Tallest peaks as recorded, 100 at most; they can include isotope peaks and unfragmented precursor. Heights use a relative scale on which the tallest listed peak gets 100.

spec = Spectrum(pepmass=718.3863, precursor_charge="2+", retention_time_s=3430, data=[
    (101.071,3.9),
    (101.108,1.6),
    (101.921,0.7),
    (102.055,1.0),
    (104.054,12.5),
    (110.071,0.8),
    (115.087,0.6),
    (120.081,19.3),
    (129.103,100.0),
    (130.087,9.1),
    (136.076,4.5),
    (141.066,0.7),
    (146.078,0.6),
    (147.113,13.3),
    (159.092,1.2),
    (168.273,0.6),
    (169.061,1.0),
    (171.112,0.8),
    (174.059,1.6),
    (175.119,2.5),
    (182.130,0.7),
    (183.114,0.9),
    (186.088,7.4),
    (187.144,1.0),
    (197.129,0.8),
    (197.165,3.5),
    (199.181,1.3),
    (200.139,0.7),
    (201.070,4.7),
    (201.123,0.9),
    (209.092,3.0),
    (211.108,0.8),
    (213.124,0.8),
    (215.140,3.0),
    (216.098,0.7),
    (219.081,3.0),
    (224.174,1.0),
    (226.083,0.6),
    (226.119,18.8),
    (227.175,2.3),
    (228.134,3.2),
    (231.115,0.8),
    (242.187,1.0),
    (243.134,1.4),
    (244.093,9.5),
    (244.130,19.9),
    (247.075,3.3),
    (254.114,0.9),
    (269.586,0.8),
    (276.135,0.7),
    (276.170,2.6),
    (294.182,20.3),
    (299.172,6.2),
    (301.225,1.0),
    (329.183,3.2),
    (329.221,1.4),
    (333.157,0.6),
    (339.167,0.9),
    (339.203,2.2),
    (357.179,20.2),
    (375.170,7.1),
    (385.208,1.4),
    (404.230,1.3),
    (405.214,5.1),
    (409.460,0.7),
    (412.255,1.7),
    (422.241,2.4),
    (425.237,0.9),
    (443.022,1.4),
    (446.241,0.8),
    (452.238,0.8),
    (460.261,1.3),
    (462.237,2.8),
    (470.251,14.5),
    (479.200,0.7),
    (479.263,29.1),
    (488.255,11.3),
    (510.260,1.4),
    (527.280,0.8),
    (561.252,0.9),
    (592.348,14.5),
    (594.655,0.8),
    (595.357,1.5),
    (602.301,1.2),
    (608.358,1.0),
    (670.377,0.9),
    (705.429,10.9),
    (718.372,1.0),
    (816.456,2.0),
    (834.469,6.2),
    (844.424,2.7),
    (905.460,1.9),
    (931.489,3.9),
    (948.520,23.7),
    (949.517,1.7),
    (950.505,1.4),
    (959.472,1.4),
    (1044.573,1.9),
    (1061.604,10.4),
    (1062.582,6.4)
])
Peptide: MDKINELLGQFK
Match probability: 0.99
Formula: C64H106N16O19S
Mass error: +2.8 ppm
Explained intensity: 80%
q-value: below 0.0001
Source protein: (R)-2-hydroxyglutaryl-CoA dehydratase subunit beta (hgdB, A0A0B7GRP3)
Residues: 1-12
Precursor neutral mass: 1434.758 Da
Residues whose order the peaks leave open: M1-D2
Peak identities: 101.07 immonium Q; 101.11 immonium K; 102.06 immonium E; 104.05 immonium M; 120.08 immonium F; 129.10 y1-H2O; 130.09 y1-NH3; 147.11 y1; 171.11 LG internal; 186.09 GQ internal; 199.18 LL-CO internal; 200.14 IN-CO internal; 215.14 EL-CO internal; 216.10 NE-CO internal; 219.08 a2; 226.08 NE-H2O internal; 227.18 LL internal; 228.13 IN internal; 242.19 KI internal; 243.13 EL internal; 244.09 NE internal; 244.13 DK internal; 247.08 b2; 276.14 QF internal; 276.17 y2-H2O; 294.18 y2; 299.17 LGQ internal; 333.16 GQF internal; 339.17 INE-H2O internal; 357.18 INE internal; 375.17 b3; 404.23 y3-H2O; 405.21 y3-NH3; 412.26 LLGQ internal; 422.24 y3; 446.24 LGQF internal; 460.26 a4; 462.24 y4-NH3; 479.26 y4; 488.26 b4; 592.35 y5; 595.36 y10^2+; 602.30 b5; 705.43 y6; 816.46 y7-H2O; 834.47 y7; 844.42 b7; 931.49 y8-NH3; 948.52 y8; 949.52 y8 isotope; 1044.57 y9-NH3; 1061.60 y9

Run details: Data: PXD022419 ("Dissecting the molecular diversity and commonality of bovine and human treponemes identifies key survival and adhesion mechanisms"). Recorded for this sample: material: cell pellet. The peptides come from proteins digested with trypsin. Instrument used: Q Exactive.